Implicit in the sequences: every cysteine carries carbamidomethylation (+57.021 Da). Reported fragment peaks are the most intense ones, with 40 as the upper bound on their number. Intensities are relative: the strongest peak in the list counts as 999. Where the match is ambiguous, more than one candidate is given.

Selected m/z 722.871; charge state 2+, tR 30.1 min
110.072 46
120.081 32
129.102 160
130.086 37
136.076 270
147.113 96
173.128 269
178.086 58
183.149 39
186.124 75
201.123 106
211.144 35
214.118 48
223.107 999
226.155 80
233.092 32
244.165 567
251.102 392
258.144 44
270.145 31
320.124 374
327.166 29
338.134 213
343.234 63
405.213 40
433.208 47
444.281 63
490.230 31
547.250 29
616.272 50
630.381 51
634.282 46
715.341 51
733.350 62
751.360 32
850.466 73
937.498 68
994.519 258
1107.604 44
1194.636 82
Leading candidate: SYSLGSGYSVTVPK
Posterior probability: 0.99
Formula: C65H101N15O22
Calculated monoisotopic mass: 1443.7246 Da
Share of listed intensity explained: 87%
Bonds covered: 10 of 13
Species: Roseburia intestinalis
Measured neutral mass: 1443.727 Da
Fragment ions: y1 = 147.113, y2 = 244.165, y3 = 343.234, y4 = 444.281, y6 = 630.381, y8 = 850.466, y9 = 937.498, y10 = 994.519, y11 = 1107.604, y12 = 1194.636, b2 = 251.102, b3 = 338.134, y1-H2O = 129.102, y1-NH3 = 130.086, y2-H2O = 226.155, b2-H2O = 233.092, b3-H2O = 320.124, b4-H2O = 433.208, b5-H2O = 490.230, b7-H2O = 634.282, a2 = 223.107, internal-SL-CO = 173.128, internal-SL = 201.123, internal-SLG = 258.144, imm. Y = 136.076

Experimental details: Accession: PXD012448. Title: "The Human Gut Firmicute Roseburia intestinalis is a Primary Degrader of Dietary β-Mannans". In terms of species, the sample is from Roseburia intestinalis L1-82. Sample conditions: strain: L1-82; genome: PRJNA30005; medium: YCFA with 0.5% glucose; time: mid-exponential phase. Digested with trypsin. Instrument: Q Exactive, HCD.